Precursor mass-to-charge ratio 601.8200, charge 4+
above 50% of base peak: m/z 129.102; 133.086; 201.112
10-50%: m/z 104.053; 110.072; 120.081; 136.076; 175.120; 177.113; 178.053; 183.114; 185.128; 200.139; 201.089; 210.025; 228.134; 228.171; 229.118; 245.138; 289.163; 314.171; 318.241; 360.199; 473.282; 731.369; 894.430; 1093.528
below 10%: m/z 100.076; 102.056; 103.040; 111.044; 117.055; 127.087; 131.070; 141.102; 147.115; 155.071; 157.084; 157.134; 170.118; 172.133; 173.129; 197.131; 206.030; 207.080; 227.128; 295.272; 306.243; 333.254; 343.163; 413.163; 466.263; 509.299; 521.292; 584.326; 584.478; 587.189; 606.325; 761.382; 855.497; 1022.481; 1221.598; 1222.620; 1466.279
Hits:
1. NLDLDSIIAEVKAQYEEIANR - good
Monoisotopic mass: 2403.2282 Da
Matched intensity: 31%
Protein match: Keratin, type II cytoskeletal 5 (KRT5, P13647)
Species: Homo sapiens
Observed mass: 2403.251 Da
Order not fixed by the main ion series: N1-L2, L4-K12
Fragment annotation: 136.076 is immonium Y, 1093.528 is y9+, 200.139 is a2+, 175.120 is y1+, 360.199 is y3+, 228.134 is b2+, 289.163 is y2+, 894.430 is y7+, 473.282 is y4+, 314.171 is int(IAE), 731.369 is y6+, 102.056 is immonium E, 343.163 is b3+, 1022.481 is y8+, 584.326 is y5-H2O+

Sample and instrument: The sample originates from Homo sapiens. The study maps proteome changes in primary human peripheral blood mononuclear cells after inflammatory stimulation and after treatment of activated cells with the glucocorticoid dexamethasone. This dataset holds the nuclear protein fraction of stimulated, dexamethasone-treated cells from three donors, each split into four fractions and measured twice. Primary PBMCs stimulated and dexamethasone-treated; nuclear proteins extracted and fractionated into four fractions; shotgun LC-MS/MS on a Q Exactive. Sample conditions: material: peripheral blood mononuclear cells; treatment: inflammatory stimulation plus dexamethasone; extract: nuclear proteins; method: Q Exactive LC-MS/MS. The protease here was trypsin. Fragmentation: HCD.